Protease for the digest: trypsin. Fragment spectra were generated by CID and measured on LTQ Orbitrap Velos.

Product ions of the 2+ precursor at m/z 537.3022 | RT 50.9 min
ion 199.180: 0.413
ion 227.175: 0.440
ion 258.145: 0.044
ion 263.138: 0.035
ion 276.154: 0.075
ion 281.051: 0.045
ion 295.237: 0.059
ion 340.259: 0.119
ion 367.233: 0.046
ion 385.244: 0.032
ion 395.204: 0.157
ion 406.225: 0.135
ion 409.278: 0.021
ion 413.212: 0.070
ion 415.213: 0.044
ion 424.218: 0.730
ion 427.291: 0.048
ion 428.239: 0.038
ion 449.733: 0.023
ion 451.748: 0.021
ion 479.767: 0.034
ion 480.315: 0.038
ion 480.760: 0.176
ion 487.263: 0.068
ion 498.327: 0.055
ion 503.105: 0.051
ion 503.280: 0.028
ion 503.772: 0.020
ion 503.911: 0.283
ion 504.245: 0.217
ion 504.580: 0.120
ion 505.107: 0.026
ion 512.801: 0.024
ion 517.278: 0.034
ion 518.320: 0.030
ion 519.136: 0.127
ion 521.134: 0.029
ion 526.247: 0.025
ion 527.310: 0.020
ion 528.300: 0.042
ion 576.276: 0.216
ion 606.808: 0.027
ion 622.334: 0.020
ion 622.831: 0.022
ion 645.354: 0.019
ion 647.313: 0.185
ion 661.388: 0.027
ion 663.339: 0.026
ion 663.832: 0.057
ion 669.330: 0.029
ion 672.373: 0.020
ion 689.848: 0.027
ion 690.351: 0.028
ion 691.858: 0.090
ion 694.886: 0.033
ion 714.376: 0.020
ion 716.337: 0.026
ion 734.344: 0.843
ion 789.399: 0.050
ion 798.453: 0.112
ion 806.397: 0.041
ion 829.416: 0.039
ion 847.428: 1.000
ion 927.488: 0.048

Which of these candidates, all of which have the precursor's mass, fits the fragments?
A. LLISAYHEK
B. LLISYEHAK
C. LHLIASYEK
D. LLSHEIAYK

It's A: LLISAYHEK.

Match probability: 99%
Fragment assignments: y2 = 276.154 | y3 = 413.212 | y4 = 576.276 | y5 = 647.313 | y6 = 734.344 | y7 = 847.428 | y7²⁺ = 424.218 | y8²⁺ = 480.760 | b2 = 227.175 | b3 = 340.259 | b4 = 427.291 | b5 = 498.327 | b6 = 661.388 | b7 = 798.453 | b8 = 927.488 | y2-H2O = 258.145 | y3-H2O = 395.204 | y6-H2O = 716.337 | y7-H2O = 829.416 | y7-H2O²⁺ = 415.213 | b4-H2O = 409.278 | b5-H2O = 480.315 | a2 = 199.180 | precursor-H2O²⁺ = 528.300 | int(LISA) = 385.244